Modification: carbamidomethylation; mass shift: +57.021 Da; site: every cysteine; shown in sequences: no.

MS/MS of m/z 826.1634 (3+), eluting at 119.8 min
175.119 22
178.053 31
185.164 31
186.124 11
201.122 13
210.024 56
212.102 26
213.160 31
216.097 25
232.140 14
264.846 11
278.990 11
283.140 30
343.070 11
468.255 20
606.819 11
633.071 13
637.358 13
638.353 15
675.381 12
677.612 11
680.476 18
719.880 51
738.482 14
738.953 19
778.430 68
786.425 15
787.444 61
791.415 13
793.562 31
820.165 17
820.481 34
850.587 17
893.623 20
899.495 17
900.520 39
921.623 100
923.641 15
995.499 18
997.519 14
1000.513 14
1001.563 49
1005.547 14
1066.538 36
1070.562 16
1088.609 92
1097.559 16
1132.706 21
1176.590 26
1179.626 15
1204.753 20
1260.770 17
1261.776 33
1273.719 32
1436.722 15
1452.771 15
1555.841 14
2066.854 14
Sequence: VLRVVLLGAPNAGKSTLSNQLLGR (almost certain, 99%)
Error: +1.4 ppm
Explained intensity: 58%
Backbone bonds with an ion: 14 of 23
Measured neutral mass: 2475.468 Da
Order taken from the database: V1-L2, R3-L6, P10-N11, S18-L22
Assignments: 175.119 = y1, 185.164 = a2, 186.124 = int. GK, 201.122 = int. LS, 212.102 = int. PN, 213.160 = b2, 232.140 = y2, 283.140 = int. APN, 468.255 = int. PNAGK, 637.358 = y12++, 680.476 = b6, 778.430 = y15++, 787.444 = y7, 793.562 = b7, 820.165 = precursor-H2O+++, 820.481 = precursor-NH3+++, 850.587 = b8, 893.623 = a9, 900.520 = y8, 921.623 = b9, 1001.563 = y9, 1088.609 = y10, 1132.706 = b11, 1260.770 = b13, 1273.719 = y12, 1555.841 = y15

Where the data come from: Species listed for the study: Homo sapiens and Mus musculus. Proteolytic enzyme: trypsin. Instrument used: Q Exactive.